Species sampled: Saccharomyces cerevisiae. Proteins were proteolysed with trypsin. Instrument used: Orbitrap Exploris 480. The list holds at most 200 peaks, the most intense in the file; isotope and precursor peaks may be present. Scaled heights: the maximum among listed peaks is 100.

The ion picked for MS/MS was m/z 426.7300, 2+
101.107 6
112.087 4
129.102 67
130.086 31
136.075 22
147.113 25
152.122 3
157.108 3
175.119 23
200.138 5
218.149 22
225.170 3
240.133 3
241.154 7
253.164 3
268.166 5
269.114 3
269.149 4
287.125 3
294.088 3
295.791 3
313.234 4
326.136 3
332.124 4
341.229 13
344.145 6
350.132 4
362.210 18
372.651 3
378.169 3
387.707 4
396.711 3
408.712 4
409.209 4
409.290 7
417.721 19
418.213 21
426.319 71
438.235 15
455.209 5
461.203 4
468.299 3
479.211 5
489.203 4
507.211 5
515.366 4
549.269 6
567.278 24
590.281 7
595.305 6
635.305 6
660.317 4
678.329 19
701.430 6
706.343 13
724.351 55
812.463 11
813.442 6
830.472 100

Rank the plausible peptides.
KETFEAK
P(correct): 0.90

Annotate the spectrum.
147.113 y1+, 218.149 y2+, 595.305 y5+, 724.351 y6+, 635.305 b5+, 706.343 b6+, 129.102 y1-H2O+, 130.086 y1-NH3+, 200.138 y2-H2O+, 240.133 b2-H2O+, 101.107 a1+, 417.721 parent-H2O++, 418.213 parent-NH3++, 507.211 int. ETFE

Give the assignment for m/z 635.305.
The annotation at m/z 635.305 is b5+, which stands for the first 5 residues (KETFE), charge 1+.

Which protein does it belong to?
Putative ATP-dependent RNA helicase ECM32 (ECM32, P32644), residues 187 to 193.